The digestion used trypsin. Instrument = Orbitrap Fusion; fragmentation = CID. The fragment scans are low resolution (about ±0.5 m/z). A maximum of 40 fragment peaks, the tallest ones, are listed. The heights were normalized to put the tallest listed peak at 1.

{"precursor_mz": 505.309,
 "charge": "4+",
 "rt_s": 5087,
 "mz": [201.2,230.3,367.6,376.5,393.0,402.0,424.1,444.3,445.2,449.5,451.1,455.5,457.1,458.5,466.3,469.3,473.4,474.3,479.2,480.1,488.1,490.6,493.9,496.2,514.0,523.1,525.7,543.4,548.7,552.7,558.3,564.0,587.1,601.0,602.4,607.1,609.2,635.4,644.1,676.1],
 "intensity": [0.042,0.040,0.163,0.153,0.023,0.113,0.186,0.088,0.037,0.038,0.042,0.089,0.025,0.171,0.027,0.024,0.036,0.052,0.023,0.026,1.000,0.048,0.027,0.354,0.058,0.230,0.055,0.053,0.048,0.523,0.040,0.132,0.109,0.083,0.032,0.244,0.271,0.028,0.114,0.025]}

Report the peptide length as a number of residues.
11 amino acid residues.

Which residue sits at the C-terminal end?
The residue is lysine (K).

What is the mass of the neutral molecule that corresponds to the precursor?
By the relation M = (m/z − 1.00728) × 4, M is 2017.207 Da.

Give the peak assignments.
y1 at 376.5; y2(2+) at 367.6; y3(2+) at 424.1; y4(2+) at 488.1; y5(2+) at 552.7; y6(2+) at 609.2; y8(3+) at 564.0; y9(3+) at 607.1; b2 at 201.2; b5(2+) at 402.0; b6(2+) at 458.5; b7(2+) at 523.1; b8(2+) at 587.1

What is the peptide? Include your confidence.
AEEDK[TMT6plex]LEQIK[TMT6plex]K[TMT6plex]
Conf.: confident

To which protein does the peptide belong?
Prolyl 4-hydroxylase subunit alpha-1 (P4ha1, Q60715), residues 48 to 58.

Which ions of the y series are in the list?
y1, y2, y3, y4, y5, y6, y8 and y9.

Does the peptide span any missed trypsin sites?
Missed after K5 and K10; count 2.

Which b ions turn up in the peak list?
b2, b5, b6, b7 and b8.